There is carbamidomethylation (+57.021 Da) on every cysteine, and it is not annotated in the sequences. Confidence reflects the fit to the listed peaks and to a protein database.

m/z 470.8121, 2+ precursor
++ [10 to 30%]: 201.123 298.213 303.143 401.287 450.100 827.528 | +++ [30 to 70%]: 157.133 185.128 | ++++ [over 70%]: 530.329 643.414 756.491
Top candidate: LAILELLR (98%)
Elemental formula: C44H81N11O11 | Residues the ladder does not order: L6-R8
Marked peaks: 401.29 = y3, 530.33 = y4, 643.41 = y5, 756.49 = y6, 827.53 = y7, 185.13 = b2, 298.21 = b3, 157.13 = a2

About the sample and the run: Proteins were digested with trypsin. Recorded on Q Exactive.